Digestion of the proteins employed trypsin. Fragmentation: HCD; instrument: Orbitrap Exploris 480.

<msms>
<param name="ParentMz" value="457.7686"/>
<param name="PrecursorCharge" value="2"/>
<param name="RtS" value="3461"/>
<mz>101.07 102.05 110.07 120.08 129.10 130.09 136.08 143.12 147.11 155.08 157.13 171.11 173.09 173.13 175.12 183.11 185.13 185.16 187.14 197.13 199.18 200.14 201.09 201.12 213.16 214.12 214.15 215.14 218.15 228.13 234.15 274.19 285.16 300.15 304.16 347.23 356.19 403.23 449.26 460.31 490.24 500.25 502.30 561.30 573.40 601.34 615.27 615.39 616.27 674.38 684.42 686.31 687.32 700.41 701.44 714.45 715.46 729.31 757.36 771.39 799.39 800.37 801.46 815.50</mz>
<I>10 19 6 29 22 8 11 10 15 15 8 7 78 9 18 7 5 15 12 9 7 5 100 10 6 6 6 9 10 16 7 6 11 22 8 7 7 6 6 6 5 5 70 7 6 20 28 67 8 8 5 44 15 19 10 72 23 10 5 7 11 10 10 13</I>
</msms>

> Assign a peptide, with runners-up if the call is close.
AEVLGNLAK (firm, 99%)

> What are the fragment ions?
mz,ion
102.05,imm(E)
129.10,y1-18
130.09,y1-17
143.12,LG-28 internal
147.11,y1
157.13,LA-28 internal
171.11,LG internal
173.09,a2
185.13,LA internal
185.16,VL-28 internal
200.14,y2-18
201.09,b2
201.12,y2-17
213.16,VL internal
218.15,y2
228.13,NL internal
285.16,LGN internal
300.15,b3
356.19,GNLA internal
502.30,y5
615.39,y6
714.45,y7

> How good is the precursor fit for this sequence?
Theory gives m/z 457.7689; the error is then -0.7 ppm.